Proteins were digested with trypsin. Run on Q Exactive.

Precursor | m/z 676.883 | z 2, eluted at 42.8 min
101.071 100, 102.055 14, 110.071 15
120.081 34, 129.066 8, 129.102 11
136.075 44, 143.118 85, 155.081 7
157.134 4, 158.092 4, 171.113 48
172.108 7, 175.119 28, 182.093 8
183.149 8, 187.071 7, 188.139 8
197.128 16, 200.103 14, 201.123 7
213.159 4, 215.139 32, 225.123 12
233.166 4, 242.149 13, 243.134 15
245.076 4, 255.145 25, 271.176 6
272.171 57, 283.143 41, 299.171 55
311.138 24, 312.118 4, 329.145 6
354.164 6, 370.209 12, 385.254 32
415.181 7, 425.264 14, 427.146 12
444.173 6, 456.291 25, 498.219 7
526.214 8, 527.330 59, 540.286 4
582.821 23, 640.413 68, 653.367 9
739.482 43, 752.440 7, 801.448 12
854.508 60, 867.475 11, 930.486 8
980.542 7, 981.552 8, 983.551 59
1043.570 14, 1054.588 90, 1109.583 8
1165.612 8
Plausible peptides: {"GLQAEDVIAALPR": "very strong"}
Mods: none
Elemental formula: C59H101N17O19
Monoisotopic mass: 1351.7460 Da
Bonds covered: 11 of 12
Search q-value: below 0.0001
Observed mass: 1351.751 Da
Order not shown by the fragments: G1-L2
What each peak is: 101.071 is imm. Q | 102.055 is imm. E | 143.118 is a(2) | 158.092 is y(1)-NH3 | 171.113 is b(2) | 172.108 is internal-QA-CO | 175.119 is y(1) | 200.103 is internal-QA | 213.159 is internal-VI | 242.149 is internal-LQ | 245.076 is internal-ED | 255.145 is y(2)-NH3 | 271.176 is a(3) | 272.171 is y(2) | 299.171 is b(3) | 329.145 is internal-QAE | 370.209 is b(4) | 385.254 is y(3) | 415.181 is internal-AEDV | 444.173 is internal-QAED | 456.291 is y(4) | 527.330 is y(5) | 582.821 is y(11)-H2O^2+ | 640.413 is y(6) | 739.482 is y(7) | 854.508 is y(8) | 983.551 is y(9) | 1054.588 is y(10) | 1165.612 is y(11)-NH3